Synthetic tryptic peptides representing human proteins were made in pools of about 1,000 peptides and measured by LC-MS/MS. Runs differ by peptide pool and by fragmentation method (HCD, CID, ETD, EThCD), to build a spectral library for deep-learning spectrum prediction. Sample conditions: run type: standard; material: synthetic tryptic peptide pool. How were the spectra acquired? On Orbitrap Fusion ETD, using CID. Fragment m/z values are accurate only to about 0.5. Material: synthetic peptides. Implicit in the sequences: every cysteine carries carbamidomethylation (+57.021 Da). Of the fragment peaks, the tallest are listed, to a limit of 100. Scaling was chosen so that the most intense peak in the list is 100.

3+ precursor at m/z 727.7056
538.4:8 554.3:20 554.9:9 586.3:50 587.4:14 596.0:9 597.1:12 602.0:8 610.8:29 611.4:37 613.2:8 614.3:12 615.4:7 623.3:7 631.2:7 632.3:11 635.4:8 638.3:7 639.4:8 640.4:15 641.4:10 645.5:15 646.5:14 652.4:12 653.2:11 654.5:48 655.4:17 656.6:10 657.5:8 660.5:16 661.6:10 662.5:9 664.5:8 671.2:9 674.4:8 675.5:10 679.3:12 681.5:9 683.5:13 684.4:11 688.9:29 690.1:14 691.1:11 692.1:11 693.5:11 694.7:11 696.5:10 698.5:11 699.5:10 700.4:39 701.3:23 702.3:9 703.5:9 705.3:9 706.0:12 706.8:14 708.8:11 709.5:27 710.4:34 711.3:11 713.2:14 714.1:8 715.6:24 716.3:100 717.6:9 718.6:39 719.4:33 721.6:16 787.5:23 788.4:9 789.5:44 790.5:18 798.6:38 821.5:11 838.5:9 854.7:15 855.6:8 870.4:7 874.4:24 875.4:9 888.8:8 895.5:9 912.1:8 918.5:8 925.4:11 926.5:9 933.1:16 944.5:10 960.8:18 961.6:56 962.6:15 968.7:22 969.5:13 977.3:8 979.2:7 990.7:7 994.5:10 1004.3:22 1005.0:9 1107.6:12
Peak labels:
y6: 586.3
y7 +N: 700.4
y8 +S: 787.5
y9 +S: 874.4
y10 +S: 961.6
y19²⁺: 979.2
b5: 614.3
b8 +SPP: 895.5
b9 +V: 994.5
b10 +L: 1107.6
b10²⁺: 554.3
b12²⁺ +IS: 654.5
b15²⁺ +SSN: 798.6
b18²⁺ +PTA: 933.1
b19²⁺ +A: 968.7
b20²⁺ +A: 1004.3
b11-H2O²⁺: 602.0
b15-H2O²⁺: 789.5
y6 13C: 587.4
y8 13C: 788.4
y9 13C: 875.4
y10 13C: 962.6
Shortlist:
1) HSM(+15.99)EISPPVLISSSNPTAAAR - 0.99
PTMs: oxidation on M3 | Mass error: +2.5 ppm | Explained intensity: 32% | Bonds covered: 13 of 20 | Residues whose order the peaks leave open: H1-S2, M3-I5, S6-P8, P16-A18